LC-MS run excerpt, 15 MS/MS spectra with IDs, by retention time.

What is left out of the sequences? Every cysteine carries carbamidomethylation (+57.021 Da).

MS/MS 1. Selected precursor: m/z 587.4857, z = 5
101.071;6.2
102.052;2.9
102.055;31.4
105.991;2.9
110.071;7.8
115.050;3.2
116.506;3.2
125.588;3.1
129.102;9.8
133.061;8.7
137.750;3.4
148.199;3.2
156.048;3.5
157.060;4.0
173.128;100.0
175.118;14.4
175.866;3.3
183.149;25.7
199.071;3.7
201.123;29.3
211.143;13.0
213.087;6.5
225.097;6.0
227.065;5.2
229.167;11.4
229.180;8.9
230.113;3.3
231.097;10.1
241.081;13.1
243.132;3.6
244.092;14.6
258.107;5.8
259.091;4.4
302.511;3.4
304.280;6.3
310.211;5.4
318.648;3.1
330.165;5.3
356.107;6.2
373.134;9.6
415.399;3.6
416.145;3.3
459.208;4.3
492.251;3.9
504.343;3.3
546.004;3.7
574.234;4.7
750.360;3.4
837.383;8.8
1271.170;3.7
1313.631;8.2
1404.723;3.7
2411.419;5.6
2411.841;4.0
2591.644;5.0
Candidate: SLEEDQEPIVSHQKPGKGHSNAFQDR
Reliability: 90%
Modified residues: none
Cleavages seen: 7 of 25
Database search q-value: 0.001
Protein's organism: Homo sapiens
Precursor neutral mass: 2932.392 Da
Explained peaks: 175.118: y1, 837.383: y7, 1313.631: y12, 201.123: b2, 330.165: b3, 459.208: b4, 574.234: b5, 173.128: a2, 310.211: int. PIV, 373.134: int. EDQ, 101.071: Imm-Q, 102.055: Imm-E, 110.071: Imm-H

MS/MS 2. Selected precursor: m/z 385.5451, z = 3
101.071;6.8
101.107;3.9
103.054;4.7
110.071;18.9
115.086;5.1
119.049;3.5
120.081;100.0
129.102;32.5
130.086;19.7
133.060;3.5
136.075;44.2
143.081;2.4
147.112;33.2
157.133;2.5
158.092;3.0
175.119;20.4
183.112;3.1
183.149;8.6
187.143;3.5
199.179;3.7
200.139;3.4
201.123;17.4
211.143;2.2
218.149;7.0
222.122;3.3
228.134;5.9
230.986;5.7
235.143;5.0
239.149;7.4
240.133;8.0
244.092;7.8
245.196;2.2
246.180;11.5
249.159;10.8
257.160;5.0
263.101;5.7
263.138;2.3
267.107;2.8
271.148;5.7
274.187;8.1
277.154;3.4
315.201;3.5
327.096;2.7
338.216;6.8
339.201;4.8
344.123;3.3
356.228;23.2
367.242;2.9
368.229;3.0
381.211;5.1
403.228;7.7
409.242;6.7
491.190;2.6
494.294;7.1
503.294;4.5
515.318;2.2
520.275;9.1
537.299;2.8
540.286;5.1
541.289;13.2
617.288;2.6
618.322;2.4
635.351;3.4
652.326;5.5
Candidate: KQVFDQYVK
Reliability: 99%
Modified residues: none
Cleavages seen: 7 of 8
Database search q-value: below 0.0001
Protein's organism: Homo sapiens
Precursor neutral mass: 1153.613 Da
Explained peaks: 147.112: y1, 246.180: y2, 409.242: y3, 537.299: y4, 652.326: y5, 257.160: b2, 356.228: b3, 503.294: b4, 618.322: b5, 129.102: y1-H2O, 130.086: y1-NH3, 520.275: y4-NH3, 239.149: b2-H2O, 240.133: b2-NH3, 120.081: b2-H2O^2+, 338.216: b3-H2O, 339.201: b3-NH3, 101.107: a1, 200.139: int. QV-CO, 228.134: int. QV, 235.143: int. YV-CO, 244.092: int. DQ, 263.101: int. FD, 263.138: int. YV, 101.071: Imm-Q, 136.075: Imm-Y

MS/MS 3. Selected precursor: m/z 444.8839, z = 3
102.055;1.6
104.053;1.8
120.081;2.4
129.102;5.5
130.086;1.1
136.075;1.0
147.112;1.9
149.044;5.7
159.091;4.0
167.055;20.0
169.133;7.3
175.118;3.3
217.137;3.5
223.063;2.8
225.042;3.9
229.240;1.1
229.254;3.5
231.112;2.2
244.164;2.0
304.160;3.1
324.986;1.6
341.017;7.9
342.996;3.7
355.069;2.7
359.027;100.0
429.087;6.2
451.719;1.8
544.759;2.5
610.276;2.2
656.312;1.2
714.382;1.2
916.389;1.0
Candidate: IMWPRTDEER
Reliability: 90%
Modified residues: none
Cleavages seen: 5 of 9
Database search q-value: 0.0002
Protein's organism: Homo sapiens
Precursor neutral mass: 1331.630 Da
Explained peaks: 175.118: y1, 304.160: y2, 451.719: y7^2+, 544.759: y8^2+, 610.276: y9^2+, 217.137: a2, 102.055: Imm-E, 104.053: Imm-M, 159.091: Imm-W

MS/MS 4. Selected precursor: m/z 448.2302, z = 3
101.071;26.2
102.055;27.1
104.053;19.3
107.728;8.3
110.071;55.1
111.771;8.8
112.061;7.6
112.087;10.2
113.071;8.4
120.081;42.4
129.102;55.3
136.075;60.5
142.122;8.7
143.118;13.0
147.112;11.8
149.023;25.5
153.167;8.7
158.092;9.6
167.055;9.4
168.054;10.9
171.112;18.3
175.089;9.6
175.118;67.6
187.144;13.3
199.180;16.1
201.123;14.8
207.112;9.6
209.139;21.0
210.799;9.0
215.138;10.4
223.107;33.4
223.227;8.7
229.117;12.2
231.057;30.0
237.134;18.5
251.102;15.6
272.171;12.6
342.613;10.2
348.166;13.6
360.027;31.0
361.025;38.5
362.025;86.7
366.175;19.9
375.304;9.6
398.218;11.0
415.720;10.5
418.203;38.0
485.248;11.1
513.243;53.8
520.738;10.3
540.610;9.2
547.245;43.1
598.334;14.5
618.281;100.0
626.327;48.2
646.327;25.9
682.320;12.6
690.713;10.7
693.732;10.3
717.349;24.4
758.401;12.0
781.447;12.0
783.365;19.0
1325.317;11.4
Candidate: HVEFLVAENER
Reliability: 99%
Modified residues: none
Cleavages seen: 8 of 10
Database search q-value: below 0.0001
Protein's organism: Homo sapiens
Precursor neutral mass: 1341.669 Da
Explained peaks: 175.118: y1, 418.203: y3, 547.245: y4, 618.281: y5, 717.349: y6, 415.720: y7^2+, 237.134: b2, 366.175: b3, 513.243: b4, 626.327: b5, 158.092: y1-NH3, 348.166: b3-H2O, 209.139: a2, 485.248: a4, 598.334: a5, 102.055: Imm-E, 110.071: Imm-H, 112.087: Imm-R-NH3, 120.081: Imm-F

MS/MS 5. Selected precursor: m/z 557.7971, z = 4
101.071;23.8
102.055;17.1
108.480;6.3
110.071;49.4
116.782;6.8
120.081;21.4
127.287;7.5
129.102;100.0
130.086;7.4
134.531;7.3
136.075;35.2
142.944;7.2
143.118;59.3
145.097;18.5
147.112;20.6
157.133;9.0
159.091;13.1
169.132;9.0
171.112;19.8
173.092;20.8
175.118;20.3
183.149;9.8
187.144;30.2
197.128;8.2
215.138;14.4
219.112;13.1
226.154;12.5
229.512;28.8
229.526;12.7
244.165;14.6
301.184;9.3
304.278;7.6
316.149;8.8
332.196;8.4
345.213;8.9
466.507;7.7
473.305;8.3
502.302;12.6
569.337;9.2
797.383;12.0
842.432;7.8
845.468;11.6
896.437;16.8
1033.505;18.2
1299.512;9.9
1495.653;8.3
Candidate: RLELGESGHQYLSDGLKTPK
Reliability: 90%
Modified residues: none
Cleavages seen: 8 of 19
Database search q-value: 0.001
Protein's organism: Homo sapiens
Precursor neutral mass: 2227.159 Da
Explained peaks: 147.112: y1, 244.165: y2, 345.213: y3, 473.305: y4, 215.138: y6^3+, 845.468: y8, 569.337: b5, 842.432: b8, 129.102: y1-H2O, 130.086: y1-NH3, 226.154: y2-H2O, 316.149: int. LSD, 101.071: Imm-Q, 102.055: Imm-E, 110.071: Imm-H, 136.075: Imm-Y

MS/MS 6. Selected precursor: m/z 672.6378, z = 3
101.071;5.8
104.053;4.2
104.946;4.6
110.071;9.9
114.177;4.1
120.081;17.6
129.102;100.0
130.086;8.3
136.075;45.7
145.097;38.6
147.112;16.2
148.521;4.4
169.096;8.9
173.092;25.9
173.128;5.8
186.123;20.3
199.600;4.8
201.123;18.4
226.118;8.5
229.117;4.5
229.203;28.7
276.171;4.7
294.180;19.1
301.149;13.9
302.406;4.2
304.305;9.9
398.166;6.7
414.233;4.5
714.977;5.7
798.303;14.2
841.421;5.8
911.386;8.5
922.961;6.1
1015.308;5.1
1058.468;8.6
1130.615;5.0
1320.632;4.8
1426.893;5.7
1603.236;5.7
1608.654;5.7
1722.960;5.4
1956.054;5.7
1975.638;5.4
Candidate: GKDIEDGDKFICNDDFK
Reliability: 99%
Modified residues: only the fixed ones
Cleavages seen: 7 of 16
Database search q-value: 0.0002
Protein's organism: Homo sapiens
Precursor neutral mass: 2014.892 Da
Explained peaks: 147.112: y1, 294.180: y2, 798.303: y6, 911.386: y7, 186.123: b2, 301.149: b3, 414.233: b4, 129.102: y1-H2O, 130.086: y1-NH3, 276.171: y2-H2O, 169.096: b2-NH3, 120.081: Imm-F

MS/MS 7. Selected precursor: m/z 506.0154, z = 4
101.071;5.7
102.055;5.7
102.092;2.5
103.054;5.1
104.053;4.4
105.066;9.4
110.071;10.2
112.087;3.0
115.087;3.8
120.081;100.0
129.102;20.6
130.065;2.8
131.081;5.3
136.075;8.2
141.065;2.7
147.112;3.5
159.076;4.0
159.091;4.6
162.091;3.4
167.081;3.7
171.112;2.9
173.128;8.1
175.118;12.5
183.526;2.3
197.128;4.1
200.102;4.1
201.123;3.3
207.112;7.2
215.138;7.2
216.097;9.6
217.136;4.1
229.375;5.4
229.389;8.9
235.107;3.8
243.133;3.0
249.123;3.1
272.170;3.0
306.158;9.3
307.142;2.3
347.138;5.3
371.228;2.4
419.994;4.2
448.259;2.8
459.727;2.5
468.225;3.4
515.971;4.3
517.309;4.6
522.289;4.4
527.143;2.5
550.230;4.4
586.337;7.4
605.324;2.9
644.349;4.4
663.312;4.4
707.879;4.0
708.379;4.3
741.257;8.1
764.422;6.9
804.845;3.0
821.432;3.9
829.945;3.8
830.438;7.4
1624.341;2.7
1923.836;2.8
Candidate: FSQMLQDKPLRTSWQR
Reliability: 90%
Modified residues: none
Cleavages seen: 7 of 15
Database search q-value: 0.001
Protein's organism: Homo sapiens
Precursor neutral mass: 2020.032 Da
Explained peaks: 175.118: y1, 522.289: y8^2+, 586.337: y9^2+, 707.879: y11^2+, 764.422: y12^2+, 829.945: y13^2+, 235.107: b2, 821.432: y13-NH3^2+, 207.112: a2, 347.138: int. SQM, 101.071: Imm-Q, 104.053: Imm-M, 112.087: Imm-R-NH3, 120.081: Imm-F, 159.091: Imm-W, 708.379: y11^2+ isotope

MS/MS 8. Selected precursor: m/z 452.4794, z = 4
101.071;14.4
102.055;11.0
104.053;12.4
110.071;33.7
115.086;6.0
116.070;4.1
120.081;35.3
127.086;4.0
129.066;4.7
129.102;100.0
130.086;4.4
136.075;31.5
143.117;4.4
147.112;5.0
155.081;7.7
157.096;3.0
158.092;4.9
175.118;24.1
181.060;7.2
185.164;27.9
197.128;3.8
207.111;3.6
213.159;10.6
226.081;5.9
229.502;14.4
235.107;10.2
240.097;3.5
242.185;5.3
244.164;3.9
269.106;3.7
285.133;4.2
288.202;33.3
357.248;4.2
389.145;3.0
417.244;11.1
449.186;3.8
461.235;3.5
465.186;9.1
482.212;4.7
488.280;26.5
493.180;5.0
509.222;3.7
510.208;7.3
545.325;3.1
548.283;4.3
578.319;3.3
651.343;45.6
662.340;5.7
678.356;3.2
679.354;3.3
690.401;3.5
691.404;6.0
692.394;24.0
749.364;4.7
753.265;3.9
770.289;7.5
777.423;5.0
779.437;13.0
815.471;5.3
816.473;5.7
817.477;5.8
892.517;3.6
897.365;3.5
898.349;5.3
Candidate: QNFHMEQLKYAELR
Reliability: 99%
Modified residues: none
Cleavages seen: 7 of 13
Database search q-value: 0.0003
Protein's organism: Homo sapiens
Precursor neutral mass: 1805.888 Da
Explained peaks: 175.118: y1, 288.202: y2, 417.244: y3, 488.280: y4, 651.343: y5, 779.437: y6, 892.517: y7, 158.092: y1-NH3, 226.081: b2-NH3, 509.222: b4-H2O, 510.208: b4-NH3, 770.289: b6-NH3, 897.365: b7-H2O, 898.349: b7-NH3, 449.186: b7-H2O^2+, 101.071: a1, 207.111: int. YA-CO, 235.107: int. YA, 242.185: int. LK, 269.106: int. HM, 285.133: int. FH, 389.145: int. MEQ, 102.055: Imm-E, 104.053: Imm-M, 110.071: Imm-H, 120.081: Imm-F, 136.075: Imm-Y
Likely also present: AQIHDLVLVGGSTRIPK (4+, m/z 451.77): 147.112: y1, 244.164: y2, 357.248: y3, 678.356: b6, 777.423: b7, 815.471: y8

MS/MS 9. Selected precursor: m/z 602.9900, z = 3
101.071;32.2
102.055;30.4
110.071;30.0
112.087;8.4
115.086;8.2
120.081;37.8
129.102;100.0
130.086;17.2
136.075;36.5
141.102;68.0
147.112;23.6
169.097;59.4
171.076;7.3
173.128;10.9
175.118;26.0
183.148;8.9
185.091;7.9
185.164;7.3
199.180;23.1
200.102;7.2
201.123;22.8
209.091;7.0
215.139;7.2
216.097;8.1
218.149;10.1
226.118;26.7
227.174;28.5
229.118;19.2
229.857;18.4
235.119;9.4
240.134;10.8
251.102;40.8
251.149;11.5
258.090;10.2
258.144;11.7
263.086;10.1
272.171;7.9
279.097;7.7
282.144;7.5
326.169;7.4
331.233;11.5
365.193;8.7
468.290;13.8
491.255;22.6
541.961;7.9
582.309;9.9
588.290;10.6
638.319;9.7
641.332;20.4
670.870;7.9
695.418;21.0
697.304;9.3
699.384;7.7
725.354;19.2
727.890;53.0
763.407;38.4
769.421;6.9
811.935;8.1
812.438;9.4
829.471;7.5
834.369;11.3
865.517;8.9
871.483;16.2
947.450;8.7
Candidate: [Acetyl]-AAPAGGGGSAVSVLAPNGRR
Reliability: 90%
Modified residues: acetylation on the N-terminus
Cleavages seen: 6 of 19
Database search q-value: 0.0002
Protein's organism: Homo sapiens
Precursor neutral mass: 1805.948 Da
Explained peaks: 175.118: y1, 670.870: y14^2+, 699.384: y15^2+, 727.890: y16^2+, 763.407: y17^2+, 811.935: y18^2+, 185.091: b2, 282.144: b3, 582.309: y5-NH3, 112.087: Imm-R-NH3, 812.438: y18^2+ isotope

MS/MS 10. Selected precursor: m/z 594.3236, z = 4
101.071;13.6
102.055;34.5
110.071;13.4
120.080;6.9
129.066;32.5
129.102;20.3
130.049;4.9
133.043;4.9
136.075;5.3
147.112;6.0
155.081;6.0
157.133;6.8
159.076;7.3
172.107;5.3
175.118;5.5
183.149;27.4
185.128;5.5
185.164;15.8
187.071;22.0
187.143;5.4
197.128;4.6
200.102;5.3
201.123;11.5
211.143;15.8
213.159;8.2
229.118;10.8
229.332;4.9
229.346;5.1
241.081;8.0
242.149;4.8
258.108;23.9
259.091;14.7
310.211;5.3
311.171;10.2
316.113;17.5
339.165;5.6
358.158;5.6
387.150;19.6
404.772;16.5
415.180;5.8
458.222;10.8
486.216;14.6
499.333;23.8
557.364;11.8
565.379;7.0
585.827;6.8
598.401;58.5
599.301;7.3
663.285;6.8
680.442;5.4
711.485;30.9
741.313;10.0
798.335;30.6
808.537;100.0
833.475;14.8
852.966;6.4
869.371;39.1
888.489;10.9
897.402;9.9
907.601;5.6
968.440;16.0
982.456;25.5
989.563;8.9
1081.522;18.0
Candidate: AGEEVIAGPERENDVPLVVRPK
Reliability: 99%
Modified residues: none
Cleavages seen: 12 of 21
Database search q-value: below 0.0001
Protein's organism: Homo sapiens
Precursor neutral mass: 2373.265 Da
Explained peaks: 147.112: y1, 499.333: y4, 598.401: y5, 711.485: y6, 808.537: y7, 404.772: y7^2+, 907.601: y8, 852.966: y15^2+, 888.489: y16^2+, 129.066: b2, 258.108: b3, 387.150: b4, 486.216: b5, 599.301: b6, 129.102: y1-H2O, 101.071: a2, 458.222: a5, 242.149: int. IAG, 310.211: int. VPL, 316.113: int. GEE, 358.158: int. EEV, 415.180: int. GEEV, 565.379: int. PLVVR, 741.313: int. PEREND, 102.055: Imm-E

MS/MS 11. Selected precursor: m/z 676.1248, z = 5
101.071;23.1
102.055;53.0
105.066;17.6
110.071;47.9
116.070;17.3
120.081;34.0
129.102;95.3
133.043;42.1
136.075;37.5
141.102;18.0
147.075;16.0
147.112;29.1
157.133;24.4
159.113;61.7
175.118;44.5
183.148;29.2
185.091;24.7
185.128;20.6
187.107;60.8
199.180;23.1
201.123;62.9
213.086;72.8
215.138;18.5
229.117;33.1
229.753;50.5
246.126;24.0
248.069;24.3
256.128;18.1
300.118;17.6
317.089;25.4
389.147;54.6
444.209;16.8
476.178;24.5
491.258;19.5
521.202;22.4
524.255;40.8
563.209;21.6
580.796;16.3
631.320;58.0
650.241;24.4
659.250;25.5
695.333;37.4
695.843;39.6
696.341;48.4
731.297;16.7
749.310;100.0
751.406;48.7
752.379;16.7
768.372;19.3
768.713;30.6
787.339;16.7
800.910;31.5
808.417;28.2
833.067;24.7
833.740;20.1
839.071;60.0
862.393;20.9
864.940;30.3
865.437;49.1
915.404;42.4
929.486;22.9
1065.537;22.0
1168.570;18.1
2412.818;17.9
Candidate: VSSSCLDLPDSTEEKGAPIETLGYHSASNRR
Reliability: 90%
Modified residues: only the fixed ones
Cleavages seen: 12 of 30
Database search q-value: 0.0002
Protein's organism: Homo sapiens
Precursor neutral mass: 3375.588 Da
Explained peaks: 175.118: y1, 524.255: y9^2+, 580.796: y10^2+, 631.320: y11^2+, 695.843: y12^2+, 752.379: y13^2+, 800.910: y14^2+, 864.940: y16^2+, 839.071: y23^3+, 187.107: b2, 521.202: b5, 749.310: b7, 862.393: b8, 256.128: b3-H2O, 731.297: b7-H2O, 159.113: a2, 300.118: int. PDS, 389.147: int. CLD, 444.209: int. EEKG, 476.178: int. SCLD, 659.250: int. PDSTEE, 102.055: Imm-E, 110.071: Imm-H, 133.043: Imm-C(cam), 136.075: Imm-Y, 696.341: y12^2+ isotope, 865.437: y16^2+ isotope

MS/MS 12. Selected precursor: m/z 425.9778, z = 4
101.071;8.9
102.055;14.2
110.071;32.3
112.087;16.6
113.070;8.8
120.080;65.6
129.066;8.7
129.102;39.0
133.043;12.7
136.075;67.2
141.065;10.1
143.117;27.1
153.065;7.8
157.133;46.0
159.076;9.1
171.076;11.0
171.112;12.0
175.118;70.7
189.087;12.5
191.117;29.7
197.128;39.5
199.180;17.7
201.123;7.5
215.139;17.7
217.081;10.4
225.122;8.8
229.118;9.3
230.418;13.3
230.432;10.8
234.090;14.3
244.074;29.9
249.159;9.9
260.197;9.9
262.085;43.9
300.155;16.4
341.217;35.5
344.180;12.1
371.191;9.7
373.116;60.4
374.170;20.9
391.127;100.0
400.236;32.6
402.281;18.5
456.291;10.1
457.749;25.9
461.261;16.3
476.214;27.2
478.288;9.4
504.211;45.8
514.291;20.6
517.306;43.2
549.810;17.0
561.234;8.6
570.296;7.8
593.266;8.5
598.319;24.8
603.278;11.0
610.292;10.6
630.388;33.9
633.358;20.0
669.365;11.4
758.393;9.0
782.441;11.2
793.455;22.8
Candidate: CTEIVAIDALHFRR
Reliability: 99%
Modified residues: only the fixed ones
Cleavages seen: 9 of 13
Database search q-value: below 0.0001
Protein's organism: Homo sapiens
Precursor neutral mass: 1699.882 Da
Explained peaks: 175.118: y1, 478.288: y3, 400.236: y6^2+, 457.749: y7^2+, 514.291: y8^2+, 549.810: y9^2+, 262.085: b2, 391.127: b3, 504.211: b4, 603.278: b5, 461.261: y3-NH3, 598.319: y4-NH3, 782.441: y6-NH3, 244.074: b2-H2O, 373.116: b3-H2O, 133.043: a1, 234.090: a2, 476.214: a4, 143.117: int. VA-CO, 171.112: int. VA, 201.123: int. ID-CO, 229.118: int. ID, 300.155: int. AID, 344.180: int. TEI, 371.191: int. AIDA, 102.055: Imm-E, 110.071: Imm-H, 112.087: Imm-R-NH3, 120.080: Imm-F

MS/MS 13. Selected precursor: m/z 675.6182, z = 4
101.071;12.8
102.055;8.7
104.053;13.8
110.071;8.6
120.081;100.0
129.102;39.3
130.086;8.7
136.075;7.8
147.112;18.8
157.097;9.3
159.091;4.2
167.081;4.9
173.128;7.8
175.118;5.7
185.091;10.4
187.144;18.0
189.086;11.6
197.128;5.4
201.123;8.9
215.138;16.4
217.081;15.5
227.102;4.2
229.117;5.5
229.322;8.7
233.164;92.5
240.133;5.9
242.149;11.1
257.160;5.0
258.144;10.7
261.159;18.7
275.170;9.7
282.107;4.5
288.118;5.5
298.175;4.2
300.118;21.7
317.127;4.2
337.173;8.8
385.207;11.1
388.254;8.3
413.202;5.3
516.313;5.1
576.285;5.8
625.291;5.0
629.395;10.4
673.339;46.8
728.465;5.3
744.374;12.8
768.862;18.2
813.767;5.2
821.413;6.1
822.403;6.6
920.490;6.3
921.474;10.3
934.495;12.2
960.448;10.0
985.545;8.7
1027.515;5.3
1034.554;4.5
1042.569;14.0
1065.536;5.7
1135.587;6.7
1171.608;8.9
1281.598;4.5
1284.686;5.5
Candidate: FLPSDINSGKVEKLEGPCVLQIQK
Reliability: 90%
Modified residues: only the fixed ones
Cleavages seen: 11 of 23
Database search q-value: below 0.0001
Protein's organism: Homo sapiens
Precursor neutral mass: 2698.444 Da
Explained peaks: 147.112: y1, 275.170: y2, 388.254: y3, 516.313: y4, 629.395: y5, 728.465: y6, 985.545: y8, 1042.569: y9, 1171.608: y10, 1284.686: y11, 813.767: y22^3+, 261.159: b2, 129.102: y1-H2O, 130.086: y1-NH3, 257.160: y2-H2O, 258.144: y2-NH3, 1027.515: b19-NH3^2+, 233.164: a2, 157.097: int. PS-CO, 167.081: int. PS-H2O, 185.091: int. PS, 201.123: int. DI-CO, 229.117: int. DI, 242.149: int. LQ, 282.107: int. PSD-H2O, 298.175: int. LPS, 300.118: int. PSD, 413.202: int. LPSD, 101.071: Imm-Q, 102.055: Imm-E, 120.081: Imm-F

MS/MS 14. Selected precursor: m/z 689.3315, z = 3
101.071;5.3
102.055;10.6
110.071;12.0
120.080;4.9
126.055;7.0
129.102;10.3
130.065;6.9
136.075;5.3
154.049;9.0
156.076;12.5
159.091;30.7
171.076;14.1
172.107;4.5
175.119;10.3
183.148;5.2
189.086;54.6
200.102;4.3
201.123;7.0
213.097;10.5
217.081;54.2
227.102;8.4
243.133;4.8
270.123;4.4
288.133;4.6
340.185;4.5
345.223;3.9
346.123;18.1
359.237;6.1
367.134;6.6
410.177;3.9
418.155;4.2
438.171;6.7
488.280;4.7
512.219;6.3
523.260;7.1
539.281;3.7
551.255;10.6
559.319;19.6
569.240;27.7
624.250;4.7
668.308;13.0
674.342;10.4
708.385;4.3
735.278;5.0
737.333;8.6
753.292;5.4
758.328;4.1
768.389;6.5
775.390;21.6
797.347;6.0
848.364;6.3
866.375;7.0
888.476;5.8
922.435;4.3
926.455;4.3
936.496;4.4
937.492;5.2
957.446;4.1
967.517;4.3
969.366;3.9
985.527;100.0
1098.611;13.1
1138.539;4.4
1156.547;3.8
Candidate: QAPELSLSSQDLEVGGNQGH
Reliability: 90%
Modified residues: none
Cleavages seen: 9 of 19
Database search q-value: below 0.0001
Protein's organism: Homo sapiens
Precursor neutral mass: 2064.973 Da
Explained peaks: 156.076: y1, 213.097: y2, 512.219: y5, 569.240: y6, 668.308: y7, 797.347: y8, 200.102: b2, 539.281: b5, 1156.547: b11, 438.171: y4-NH3, 1138.539: b11-H2O, 101.071: a1, 172.107: a2, 102.055: Imm-E, 110.071: Imm-H

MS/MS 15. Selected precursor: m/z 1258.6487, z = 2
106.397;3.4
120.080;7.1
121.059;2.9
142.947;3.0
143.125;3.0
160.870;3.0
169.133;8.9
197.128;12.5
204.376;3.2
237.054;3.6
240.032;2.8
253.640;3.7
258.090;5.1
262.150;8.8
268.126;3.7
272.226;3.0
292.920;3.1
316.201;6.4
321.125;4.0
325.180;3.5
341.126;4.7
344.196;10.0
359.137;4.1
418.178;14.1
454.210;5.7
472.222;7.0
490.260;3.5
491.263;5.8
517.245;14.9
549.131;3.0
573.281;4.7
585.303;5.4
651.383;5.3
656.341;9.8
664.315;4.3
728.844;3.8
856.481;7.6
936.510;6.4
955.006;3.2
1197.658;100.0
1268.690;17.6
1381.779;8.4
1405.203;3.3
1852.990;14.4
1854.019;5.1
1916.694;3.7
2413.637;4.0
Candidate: [Acetyl]-MFPVFPCTLLAPPFPVLGLDSR
Reliability: 90%
Modified residues: acetylation on the N-terminus
Cleavages seen: 10 of 21
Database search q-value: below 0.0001
Protein's organism: Homo sapiens
Precursor neutral mass: 2515.283 Da
Explained peaks: 262.150: y2, 490.260: y4, 856.481: y8, 1197.658: y11, 1268.690: y12, 1381.779: y13, 1852.990: y17, 321.125: b2, 418.178: b3, 517.245: b4, 664.315: b5, 169.133: int. PV-CO, 197.128: int. PV, 258.090: int. PC, 341.126: int. PCT-H2O, 344.196: int. FPV, 359.137: int. PCT, 472.222: int. PCTL, 491.263: int. FPVF, 585.303: int. PCTLL, 651.383: int. PPFPVL, 656.341: int. PCTLLA, 120.080: Imm-F

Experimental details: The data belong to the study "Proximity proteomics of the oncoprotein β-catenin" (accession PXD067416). Species sampled: Homo sapiens. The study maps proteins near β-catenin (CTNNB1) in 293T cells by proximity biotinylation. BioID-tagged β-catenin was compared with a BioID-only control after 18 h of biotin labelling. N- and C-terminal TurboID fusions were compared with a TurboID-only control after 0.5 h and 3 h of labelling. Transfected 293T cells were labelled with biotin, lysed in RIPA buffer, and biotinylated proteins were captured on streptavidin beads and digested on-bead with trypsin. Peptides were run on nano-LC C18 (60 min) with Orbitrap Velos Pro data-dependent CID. Experimental condition: strain: HEK293T; material: cells, streptavidin pull-down of biotinylated proteins; treatment: biotin; dose: 500 µM biotin; time: 3 h biotin labelling; medium: DMEM with 10% fetal bovine serum. Proteolysis was carried out with trypsin. Mass spectrometer: LTQ Orbitrap Velos. Fragmentation method: HCD.